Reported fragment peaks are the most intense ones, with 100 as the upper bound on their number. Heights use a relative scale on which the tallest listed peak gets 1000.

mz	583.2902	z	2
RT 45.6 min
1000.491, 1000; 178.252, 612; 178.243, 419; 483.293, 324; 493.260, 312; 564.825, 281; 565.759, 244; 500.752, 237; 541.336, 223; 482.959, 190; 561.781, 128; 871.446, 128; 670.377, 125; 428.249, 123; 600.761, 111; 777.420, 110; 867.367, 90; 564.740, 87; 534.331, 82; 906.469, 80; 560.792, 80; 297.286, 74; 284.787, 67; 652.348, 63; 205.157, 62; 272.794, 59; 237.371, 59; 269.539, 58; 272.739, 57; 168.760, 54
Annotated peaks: 867.367 [y7] | 428.249 [b4] | 541.336 [b5 +L] | 670.377 [b6 +E] | 871.446 [b8 +NS] | 1000.491 [b9 +E] | 500.752 [b9^2]
Rank 1: KVAELENSEF [0.99]
Chemical formula: C51H80N12O19 | Mass error: -0.4 ppm | Share of listed intensity explained: 35% | Bond coverage: 6 of 9 | Organism: Homo sapiens | Order not shown by the fragments: K1-A3, N7-S8

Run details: Sample organism: Homo sapiens. Conditions of this sample: material: CD34-enriched hematopoietic progenitor cells from mobilized blood; clinical group: benign (no hematological malignancy); extract: HLA class I peptides (W6/32 immunoaffinity); method: nano-LC-MS/MS, Orbitrap Fusion Lumos, CID, positive. Sample preparation did not include digestion with a protease. Peptides were fragmented with CID.